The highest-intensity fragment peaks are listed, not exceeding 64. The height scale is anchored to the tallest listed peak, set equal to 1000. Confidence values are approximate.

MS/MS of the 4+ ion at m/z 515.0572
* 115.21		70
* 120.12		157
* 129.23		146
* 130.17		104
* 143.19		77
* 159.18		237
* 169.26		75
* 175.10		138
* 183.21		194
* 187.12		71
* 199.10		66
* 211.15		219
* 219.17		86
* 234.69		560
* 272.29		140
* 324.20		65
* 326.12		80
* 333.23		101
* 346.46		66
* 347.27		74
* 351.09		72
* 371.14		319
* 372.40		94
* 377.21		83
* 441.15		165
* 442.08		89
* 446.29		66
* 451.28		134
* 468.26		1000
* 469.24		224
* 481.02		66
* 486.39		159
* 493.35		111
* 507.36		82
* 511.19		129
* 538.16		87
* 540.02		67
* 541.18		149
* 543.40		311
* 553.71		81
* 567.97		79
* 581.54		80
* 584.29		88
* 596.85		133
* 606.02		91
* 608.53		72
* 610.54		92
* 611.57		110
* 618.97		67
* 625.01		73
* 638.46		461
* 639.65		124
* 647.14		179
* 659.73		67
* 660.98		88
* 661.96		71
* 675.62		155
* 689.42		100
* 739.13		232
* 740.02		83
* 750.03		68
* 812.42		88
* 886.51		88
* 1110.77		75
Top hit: VFAEHKVPLIWVGLPPVR
Confidence: high
Close rivals: none
Modifications: none
Mass error: +0.5 ppm
Intensity explained: 46%
Cleavages seen: 8 of 17
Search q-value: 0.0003
Neutral mass: 2056.200 Da
Assigned peaks:
* 115.21		70 none
* 120.12		157 immonium F
* 129.23		146 none
* 130.17		104 none
* 143.19		77 none
* 159.18		237 immonium W
* 169.26		75 none
* 175.10		138 y_1
* 183.21		194 none
* 187.12		71 none
* 199.10		66 none
* 211.15		219 none
* 219.17		86 a_2
* 234.69		560 y_4++
* 272.29		140 none
* 324.20		65 none
* 326.12		80 none
* 333.23		101 none
* 346.46		66 none
* 347.27		74 none
* 351.09		72 none
* 371.14		319 y_3
* 372.40		94 none
* 377.21		83 none
* 441.15		165 b_11+++
* 442.08		89 none
* 446.29		66 none
* 451.28		134 y_4-NH3
* 468.26		1000 y_4
* 469.24		224 y_4 M+1
* 481.02		66 none
* 486.39		159 none
* 493.35		111 none
* 507.36		82 none
* 511.19		129 none
* 538.16		87 none
* 540.02		67 none
* 541.18		149 none
* 543.40		311 none
* 553.71		81 none
* 567.97		79 b_10++
* 581.54		80 y_5
* 584.29		88 b_5
* 596.85		133 none
* 606.02		91 none
* 608.53		72 none
* 610.54		92 none
* 611.57		110 none
* 618.97		67 none
* 625.01		73 none
* 638.46		461 y_6
* 639.65		124 y_6 M+1
* 647.14		179 none
* 659.73		67 none
* 660.98		88 b_11++
* 661.96		71 none
* 675.62		155 none
* 689.42		100 none
* 739.13		232 b_13++
* 740.02		83 none
* 750.03		68 none
* 812.42		88 none
* 886.51		88 none
* 1110.77		75 none

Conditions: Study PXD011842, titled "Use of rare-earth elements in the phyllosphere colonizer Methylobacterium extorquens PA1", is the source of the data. The sample analysed here came from Methylorubrum extorquens PA1. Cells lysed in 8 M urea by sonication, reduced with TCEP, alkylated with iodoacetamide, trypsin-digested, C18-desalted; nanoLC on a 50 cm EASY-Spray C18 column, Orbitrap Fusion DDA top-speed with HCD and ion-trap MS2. The sample: strain: PA1; material: bacterial cells. The digesting enzyme was trypsin. The instrument was Orbitrap Fusion, and the fragmentation method was HCD. Fragments were measured at unit resolution, so match them within 0.5 m/z.